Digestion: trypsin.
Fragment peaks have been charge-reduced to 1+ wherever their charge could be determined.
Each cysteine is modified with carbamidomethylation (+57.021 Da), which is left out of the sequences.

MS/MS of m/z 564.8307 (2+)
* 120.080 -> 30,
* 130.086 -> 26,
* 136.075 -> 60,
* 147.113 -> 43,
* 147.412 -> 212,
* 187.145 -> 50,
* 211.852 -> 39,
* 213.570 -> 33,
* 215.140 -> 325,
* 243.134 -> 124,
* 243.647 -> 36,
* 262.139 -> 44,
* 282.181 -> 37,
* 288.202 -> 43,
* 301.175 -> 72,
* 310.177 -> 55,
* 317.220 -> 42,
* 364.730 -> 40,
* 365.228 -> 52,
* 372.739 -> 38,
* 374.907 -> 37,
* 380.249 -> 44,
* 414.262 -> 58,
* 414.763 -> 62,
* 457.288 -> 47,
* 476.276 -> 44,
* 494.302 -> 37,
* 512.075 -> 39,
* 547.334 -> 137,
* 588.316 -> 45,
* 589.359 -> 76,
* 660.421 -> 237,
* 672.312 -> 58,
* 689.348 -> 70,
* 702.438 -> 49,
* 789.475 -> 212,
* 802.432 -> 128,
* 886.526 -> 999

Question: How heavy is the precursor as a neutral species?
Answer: With 1.00728 as the proton mass, (m/z − 1.00728) × 2 = 1127.647 Da.

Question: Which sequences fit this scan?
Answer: IEPSILTIDK 0.99

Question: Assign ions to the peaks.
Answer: 886.53 = y8, 215.14 = a2, 789.48 = y7, 243.13 = b2, 589.36 = y5, 702.44 = y6, 262.14 = y2, 476.28 = y4, 147.11 = y1, 130.09 = y1-NH3

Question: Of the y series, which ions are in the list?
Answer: y1, y2, y4, y5, y6, y7 and y8.

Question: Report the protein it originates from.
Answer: Heparin sulfate O-sulfotransferase (LOC113501195, A0A7E5WCD2, Trichoplusia ni), residues 283 to 292.